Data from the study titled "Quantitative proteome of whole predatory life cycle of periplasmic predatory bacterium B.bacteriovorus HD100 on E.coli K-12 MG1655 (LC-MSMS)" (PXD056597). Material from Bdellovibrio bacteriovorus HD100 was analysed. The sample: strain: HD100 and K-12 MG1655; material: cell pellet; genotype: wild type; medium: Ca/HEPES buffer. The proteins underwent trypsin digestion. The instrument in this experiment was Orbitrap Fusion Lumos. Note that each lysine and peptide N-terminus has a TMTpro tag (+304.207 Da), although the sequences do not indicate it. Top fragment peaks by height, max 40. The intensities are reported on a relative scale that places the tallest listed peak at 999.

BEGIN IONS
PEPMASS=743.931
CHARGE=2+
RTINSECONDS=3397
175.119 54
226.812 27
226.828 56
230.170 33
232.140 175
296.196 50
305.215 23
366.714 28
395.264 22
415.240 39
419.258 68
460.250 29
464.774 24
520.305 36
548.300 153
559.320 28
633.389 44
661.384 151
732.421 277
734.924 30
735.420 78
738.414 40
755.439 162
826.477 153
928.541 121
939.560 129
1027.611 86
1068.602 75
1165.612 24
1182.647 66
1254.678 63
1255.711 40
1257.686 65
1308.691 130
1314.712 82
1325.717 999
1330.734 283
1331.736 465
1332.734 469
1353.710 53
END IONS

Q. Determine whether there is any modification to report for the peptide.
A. None to report.

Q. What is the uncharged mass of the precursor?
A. In daltons, 1485.847, from (m/z − 1.00728) × 2.

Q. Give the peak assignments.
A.
mz,ion
175.119,y1 +R
232.140,y2 +G
460.250,y4 +VE
559.320,y5 +V
755.439,y7 +PV
826.477,y8 +A
939.560,y9 +I
1068.602,y10 +E
419.258,b1 +N
548.300,b2 +E
661.384,b3 +I
732.421,b4 +A
928.541,b6 +PV
1027.611,b7 +V
1255.711,b9 +VE
738.414,y7-NH3
520.305,a2
633.389,a3
734.924,parent-H2O++
735.420,parent-NH3++
296.196,int. PVV
395.264,int. PVVV
305.215,whole tag

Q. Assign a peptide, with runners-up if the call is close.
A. NEIAPVVVEGR
Estimated confidence: high, 99%

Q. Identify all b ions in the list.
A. b1, b2, b3, b4, b6, b7 and b9.

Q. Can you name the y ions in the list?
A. y1, y2, y4, y5, y7, y8, y9 and y10.